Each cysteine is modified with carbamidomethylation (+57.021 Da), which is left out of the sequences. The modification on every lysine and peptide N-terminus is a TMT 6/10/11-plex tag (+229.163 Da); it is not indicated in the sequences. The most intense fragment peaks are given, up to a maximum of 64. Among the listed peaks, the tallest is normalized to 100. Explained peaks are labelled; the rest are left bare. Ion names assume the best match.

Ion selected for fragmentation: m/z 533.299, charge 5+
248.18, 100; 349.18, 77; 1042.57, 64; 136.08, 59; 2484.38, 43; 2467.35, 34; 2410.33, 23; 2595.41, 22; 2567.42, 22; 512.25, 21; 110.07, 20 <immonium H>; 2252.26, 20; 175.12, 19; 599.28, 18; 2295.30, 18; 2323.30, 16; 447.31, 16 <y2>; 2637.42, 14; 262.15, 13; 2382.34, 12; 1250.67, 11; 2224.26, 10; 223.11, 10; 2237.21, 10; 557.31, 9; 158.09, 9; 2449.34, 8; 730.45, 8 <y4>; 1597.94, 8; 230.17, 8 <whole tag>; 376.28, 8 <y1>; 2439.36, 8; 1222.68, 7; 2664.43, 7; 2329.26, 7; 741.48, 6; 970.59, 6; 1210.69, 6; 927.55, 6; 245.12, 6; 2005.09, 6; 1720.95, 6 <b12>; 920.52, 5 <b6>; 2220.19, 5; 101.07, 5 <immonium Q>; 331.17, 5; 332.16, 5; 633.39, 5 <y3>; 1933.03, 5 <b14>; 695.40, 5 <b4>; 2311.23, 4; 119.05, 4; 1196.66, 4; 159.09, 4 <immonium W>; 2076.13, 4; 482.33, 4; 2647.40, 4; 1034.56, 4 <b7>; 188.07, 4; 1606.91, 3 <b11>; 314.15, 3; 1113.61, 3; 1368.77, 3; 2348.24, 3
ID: HQTVPQNTGGKNPDPWAK
Posterior probability: 90%
Elemental formula: C110[13C]12H191N30[15N]3O33
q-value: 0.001
From protein: Serotransferrin (TF, P02787)
Position in protein: 554-571
Species: Homo sapiens
Precursor neutral mass: 2661.459 Da

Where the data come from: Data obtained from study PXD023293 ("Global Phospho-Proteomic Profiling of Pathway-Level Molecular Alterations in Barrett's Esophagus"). Sampled organism(s): Homo sapiens. Protein digestion was performed with trypsin. Mass spectrometer used: Q Exactive HF-X. Multiply charged fragments may be listed at their singly charged m/z, since the data were charge-deconvoluted.